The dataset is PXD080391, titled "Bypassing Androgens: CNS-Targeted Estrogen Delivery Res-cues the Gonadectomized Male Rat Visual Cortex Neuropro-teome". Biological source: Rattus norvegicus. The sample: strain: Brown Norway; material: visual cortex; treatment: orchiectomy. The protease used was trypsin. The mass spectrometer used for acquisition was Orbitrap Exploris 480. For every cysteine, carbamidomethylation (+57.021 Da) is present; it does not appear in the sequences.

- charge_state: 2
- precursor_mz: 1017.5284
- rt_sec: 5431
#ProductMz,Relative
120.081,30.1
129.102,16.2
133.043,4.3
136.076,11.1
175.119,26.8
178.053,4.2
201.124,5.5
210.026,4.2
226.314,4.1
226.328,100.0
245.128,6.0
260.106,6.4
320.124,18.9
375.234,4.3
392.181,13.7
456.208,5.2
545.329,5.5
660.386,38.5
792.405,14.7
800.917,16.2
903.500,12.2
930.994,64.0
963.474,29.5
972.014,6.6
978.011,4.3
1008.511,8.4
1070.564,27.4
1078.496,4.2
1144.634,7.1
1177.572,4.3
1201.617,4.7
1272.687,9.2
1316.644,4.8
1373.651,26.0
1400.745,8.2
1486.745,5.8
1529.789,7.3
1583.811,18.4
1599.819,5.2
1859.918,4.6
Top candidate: LYDIEQQQITNALESIR 0.99
Elemental formula: C88H144N24O31
Precursor error: -0.3 ppm
Bonds covered: 7 of 16
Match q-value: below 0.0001
Precursor neutral mass: 2033.042 Da
Residues whose order the peaks leave open: L1-D3, Q8-E14, S15-I16
Peak labels: 136.076 = immonium Y; 175.119 = y1+; 375.234 = y3+; 392.181 = b3+; 1144.634 = y10+; 1272.687 = y11+; 1400.745 = y12+; 1529.789 = y13+
Likely interfering peptide: GDFIPGLRVDGMDILCVR [z=2] - 320.124 = b3+; 660.386 = y5+; 963.474 = y8+; 1070.564 = b10+; 1078.496 = y9+; 1177.572 = y10+; 1373.651 = b13+; 1599.819 = b15+